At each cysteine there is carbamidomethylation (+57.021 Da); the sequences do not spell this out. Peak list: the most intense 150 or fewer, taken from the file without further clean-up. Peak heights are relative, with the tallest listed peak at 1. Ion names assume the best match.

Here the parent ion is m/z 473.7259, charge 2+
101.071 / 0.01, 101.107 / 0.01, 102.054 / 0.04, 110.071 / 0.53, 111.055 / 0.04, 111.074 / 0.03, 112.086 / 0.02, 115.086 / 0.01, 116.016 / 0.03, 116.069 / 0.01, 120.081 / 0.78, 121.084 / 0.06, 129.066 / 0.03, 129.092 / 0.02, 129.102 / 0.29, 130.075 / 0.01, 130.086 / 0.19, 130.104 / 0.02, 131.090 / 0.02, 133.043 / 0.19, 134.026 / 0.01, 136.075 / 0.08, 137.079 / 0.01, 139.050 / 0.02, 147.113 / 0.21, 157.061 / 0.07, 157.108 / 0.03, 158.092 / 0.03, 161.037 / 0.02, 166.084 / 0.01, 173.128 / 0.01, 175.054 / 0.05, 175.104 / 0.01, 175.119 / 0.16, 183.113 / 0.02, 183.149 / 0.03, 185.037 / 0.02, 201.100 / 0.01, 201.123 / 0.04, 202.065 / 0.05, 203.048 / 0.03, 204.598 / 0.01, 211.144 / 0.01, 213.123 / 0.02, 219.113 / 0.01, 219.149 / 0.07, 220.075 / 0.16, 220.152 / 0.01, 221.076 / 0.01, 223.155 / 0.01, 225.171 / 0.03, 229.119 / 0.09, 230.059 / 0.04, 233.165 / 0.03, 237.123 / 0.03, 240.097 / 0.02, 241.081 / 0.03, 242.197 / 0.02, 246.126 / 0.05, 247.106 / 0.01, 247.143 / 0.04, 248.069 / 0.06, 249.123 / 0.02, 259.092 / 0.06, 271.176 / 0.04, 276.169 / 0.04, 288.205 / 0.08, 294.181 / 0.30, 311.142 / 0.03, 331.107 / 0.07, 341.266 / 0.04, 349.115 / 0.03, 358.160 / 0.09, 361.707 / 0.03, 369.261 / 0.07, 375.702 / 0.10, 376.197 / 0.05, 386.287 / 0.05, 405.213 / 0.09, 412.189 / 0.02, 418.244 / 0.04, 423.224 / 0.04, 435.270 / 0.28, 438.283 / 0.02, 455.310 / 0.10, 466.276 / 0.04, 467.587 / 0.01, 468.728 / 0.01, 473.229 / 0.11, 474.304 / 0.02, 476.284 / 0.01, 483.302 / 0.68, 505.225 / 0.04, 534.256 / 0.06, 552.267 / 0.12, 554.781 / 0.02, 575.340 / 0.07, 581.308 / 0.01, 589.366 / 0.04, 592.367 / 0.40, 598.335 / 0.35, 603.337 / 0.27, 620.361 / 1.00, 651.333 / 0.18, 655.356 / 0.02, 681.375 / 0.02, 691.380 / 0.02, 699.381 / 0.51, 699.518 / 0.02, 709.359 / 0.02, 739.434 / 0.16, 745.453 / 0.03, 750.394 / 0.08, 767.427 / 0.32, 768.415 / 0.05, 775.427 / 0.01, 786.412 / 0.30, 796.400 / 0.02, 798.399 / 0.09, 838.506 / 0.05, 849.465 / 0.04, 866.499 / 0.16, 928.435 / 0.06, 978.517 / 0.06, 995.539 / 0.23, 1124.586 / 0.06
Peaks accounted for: imm. R-NH3 = 112.086, imm. F = 120.081, imm. F M+1 = 121.084, a1 = 133.043, imm. Y = 136.075, imm. Y M+1 = 137.079, y1-H2O = 157.108, y1-NH3 = 158.092, y1 = 175.119, a2 = 220.075, a2 M+1 = 221.076, b2-H2O = 230.059, b2 = 248.069, y2-NH3 = 271.176, y2 = 288.205, b3-H2O = 331.107, b3 = 349.115, TYF internal = 412.189, y3-NH3 = 418.244, y3 = 435.270, y4-NH3 = 581.308, y4 = 598.335, y5-H2O = 681.375, y5 = 699.381, y6 = 786.412
Best match: CSTYFLR, high
Precursor mass error: -0.6 ppm
Intensity explained: 29%
Bond coverage: 6 of 6
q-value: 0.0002
Observed mass: 945.437 Da
Stretches of unproven order: none

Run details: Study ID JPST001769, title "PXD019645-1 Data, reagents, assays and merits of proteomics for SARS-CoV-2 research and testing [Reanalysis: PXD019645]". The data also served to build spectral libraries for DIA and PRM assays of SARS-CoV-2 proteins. Protease: trypsin. Instrument | Orbitrap Fusion Lumos.